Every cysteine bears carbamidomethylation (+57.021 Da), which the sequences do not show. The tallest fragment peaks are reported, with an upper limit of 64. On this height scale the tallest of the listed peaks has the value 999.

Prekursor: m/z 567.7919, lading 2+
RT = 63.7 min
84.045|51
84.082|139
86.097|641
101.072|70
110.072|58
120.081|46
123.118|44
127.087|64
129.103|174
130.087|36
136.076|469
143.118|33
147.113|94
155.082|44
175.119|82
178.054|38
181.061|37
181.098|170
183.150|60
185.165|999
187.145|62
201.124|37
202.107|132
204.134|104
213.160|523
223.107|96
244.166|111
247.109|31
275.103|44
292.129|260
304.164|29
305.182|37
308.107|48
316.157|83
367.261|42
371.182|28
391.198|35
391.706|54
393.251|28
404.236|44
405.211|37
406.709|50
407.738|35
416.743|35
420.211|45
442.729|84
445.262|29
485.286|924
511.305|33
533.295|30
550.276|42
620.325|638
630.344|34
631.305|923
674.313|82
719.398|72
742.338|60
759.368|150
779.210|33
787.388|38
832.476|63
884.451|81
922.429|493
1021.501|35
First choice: LVYQPETER (confidence 0.99)
Modified residues: none
Precursor error: -2.1 ppm
Share of listed intensity explained: 54%
Cleavages seen: 7 of 8
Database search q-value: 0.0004
Source protein: Myosin-4 (MYO4, P32492)
Position in protein: 257-265
Taxon: Saccharomyces cerevisiae
Neutral mass: 1133.569 Da
Residues the ladder does not order: P5-E6
What each peak is:
84.045|51 "Imm-E-H2O"
84.082|139 "?"
86.097|641 "Imm-L/I"
101.072|70 "Imm-Q"
110.072|58 "?"
120.081|46 "?"
123.118|44 "?"
127.087|64 "?"
129.103|174 "?"
130.087|36 "?"
136.076|469 "Imm-Y"
143.118|33 "?"
147.113|94 "?"
155.082|44 "?"
175.119|82 "y1"
178.054|38 "?"
181.061|37 "?"
181.098|170 "?"
183.150|60 "?"
185.165|999 "a2"
187.145|62 "?"
201.124|37 "?"
202.107|132 "?"
204.134|104 "?"
213.160|523 "b2"
223.107|96 "?"
244.166|111 "?"
247.109|31 "?"
275.103|44 "?"
292.129|260 "internal YQ"
304.164|29 "y2"
305.182|37 "?"
308.107|48 "?"
316.157|83 "y5^2"
367.261|42 "?"
371.182|28 "y6-H2O^2"
391.198|35 "internal VYQ"
391.706|54 "?"
393.251|28 "?"
404.236|44 "?"
405.211|37 "y3"
406.709|50 "?"
407.738|35 "?"
416.743|35 "?"
420.211|45 "?"
442.729|84 "?"
445.262|29 "?"
485.286|924 "?"
511.305|33 "?"
533.295|30 "?"
550.276|42 "?"
620.325|638 "?"
630.344|34 "?"
631.305|923 "y5"
674.313|82 "?"
719.398|72 "?"
742.338|60 "y6-NH3"
759.368|150 "y6"
779.210|33 "?"
787.388|38 "?"
832.476|63 "?"
884.451|81 "?"
922.429|493 "y7"
1021.501|35 "y8"

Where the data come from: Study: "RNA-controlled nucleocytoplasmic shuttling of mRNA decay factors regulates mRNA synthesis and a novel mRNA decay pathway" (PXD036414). The sample was taken from Saccharomyces cerevisiae. Sample details: treatment: anti-FLAG pull-down (bait Xrn1-FLAG); extract: SDS-PAGE in-gel tryptic digest. The protease used was trypsin. Instrument = Q Exactive; fragmentation = HCD.